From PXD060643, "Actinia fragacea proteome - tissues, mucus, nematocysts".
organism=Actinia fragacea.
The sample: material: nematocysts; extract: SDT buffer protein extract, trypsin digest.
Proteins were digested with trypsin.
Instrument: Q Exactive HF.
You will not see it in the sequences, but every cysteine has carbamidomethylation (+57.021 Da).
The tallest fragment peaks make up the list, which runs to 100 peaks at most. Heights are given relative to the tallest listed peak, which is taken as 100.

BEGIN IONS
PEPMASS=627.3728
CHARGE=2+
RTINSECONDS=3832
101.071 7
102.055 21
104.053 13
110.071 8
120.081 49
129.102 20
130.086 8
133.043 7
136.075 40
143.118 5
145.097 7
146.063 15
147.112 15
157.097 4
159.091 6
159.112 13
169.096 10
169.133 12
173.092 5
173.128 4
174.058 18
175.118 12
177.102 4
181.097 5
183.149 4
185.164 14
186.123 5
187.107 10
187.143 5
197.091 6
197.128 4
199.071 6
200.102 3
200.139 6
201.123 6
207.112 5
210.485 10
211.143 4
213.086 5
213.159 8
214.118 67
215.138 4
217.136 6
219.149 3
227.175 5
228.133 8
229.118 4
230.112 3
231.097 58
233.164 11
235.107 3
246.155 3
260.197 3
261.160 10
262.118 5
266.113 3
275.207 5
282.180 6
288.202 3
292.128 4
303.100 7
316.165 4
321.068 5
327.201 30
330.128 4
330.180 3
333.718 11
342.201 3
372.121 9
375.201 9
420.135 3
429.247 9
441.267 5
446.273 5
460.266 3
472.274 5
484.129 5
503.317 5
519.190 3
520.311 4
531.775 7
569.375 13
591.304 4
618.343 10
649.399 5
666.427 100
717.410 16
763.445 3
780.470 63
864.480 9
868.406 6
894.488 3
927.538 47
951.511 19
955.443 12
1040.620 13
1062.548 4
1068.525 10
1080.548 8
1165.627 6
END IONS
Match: VNLFNPPIIAR
Probability: 0.99
Other possibilities: n/a
Precursor error: +1.5 ppm | Explained intensity: 39% | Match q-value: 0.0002 | Precursor neutral mass: 1252.731 Da | Residues whose order the peaks leave open: V1-N2, P7-I9
Fragment assignments:
- 120.081: F immonium
- 175.118: y1
- 186.123: a2
- 197.091: b2-NH3
- 214.118: b2
- 246.155: y2
- 327.201: b3
- 333.718: y6^2
- 375.201: internal-NLF
- 569.375: y5
- 649.399: y6-NH3
- 666.427: y6
- 763.445: y7-NH3
- 780.470: y7
- 927.538: y8
- 1040.620: y9